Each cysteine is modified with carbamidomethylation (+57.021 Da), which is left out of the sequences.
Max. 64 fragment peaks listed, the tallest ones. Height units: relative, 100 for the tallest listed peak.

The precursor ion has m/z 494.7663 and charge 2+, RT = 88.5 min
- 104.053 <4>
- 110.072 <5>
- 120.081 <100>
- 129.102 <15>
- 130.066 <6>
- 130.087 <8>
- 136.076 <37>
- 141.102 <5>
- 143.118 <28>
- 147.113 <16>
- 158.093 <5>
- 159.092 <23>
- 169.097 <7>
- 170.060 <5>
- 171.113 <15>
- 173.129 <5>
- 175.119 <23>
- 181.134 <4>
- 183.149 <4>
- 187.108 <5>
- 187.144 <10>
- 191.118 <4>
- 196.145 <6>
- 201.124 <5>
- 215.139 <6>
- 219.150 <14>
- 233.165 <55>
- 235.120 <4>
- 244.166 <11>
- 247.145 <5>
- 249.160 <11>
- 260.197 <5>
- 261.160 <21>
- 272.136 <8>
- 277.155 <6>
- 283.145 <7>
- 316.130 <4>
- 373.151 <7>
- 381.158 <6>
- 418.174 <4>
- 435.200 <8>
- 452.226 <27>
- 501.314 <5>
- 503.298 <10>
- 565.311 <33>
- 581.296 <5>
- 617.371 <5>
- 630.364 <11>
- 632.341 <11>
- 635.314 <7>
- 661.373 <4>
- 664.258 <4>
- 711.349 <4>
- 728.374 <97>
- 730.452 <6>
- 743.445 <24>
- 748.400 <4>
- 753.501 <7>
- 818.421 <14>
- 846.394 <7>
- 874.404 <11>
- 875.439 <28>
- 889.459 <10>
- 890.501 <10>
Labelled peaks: y1-H2O = 129.102, y1-NH3 = 130.087, a2 = 143.118, y1 = 147.113, imm. W = 159.092, b2 = 171.113, y2 = 260.197, y4 = 503.298, y5 = 632.341, y6 = 818.421, y7 = 889.459
Proposed sequence: VAWEGWIK - very strong
Mods: none; Calculated mass: 987.5178 Da; Share of listed intensity explained: 18%; Bonds covered: 6 of 7; From protein: Symplekin (A0A8R2R488); Order not shown by the fragments: G5-W6

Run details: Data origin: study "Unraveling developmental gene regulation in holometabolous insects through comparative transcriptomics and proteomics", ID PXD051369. The sample was taken from Bombyx mori. Recorded for this sample: material: whole animal; time: pupa, day 3 post-pupation; stage: pupa. Protease used: trypsin. The peptide ions were fragmented by HCD; the mass spectrometer was Orbitrap Exploris 480.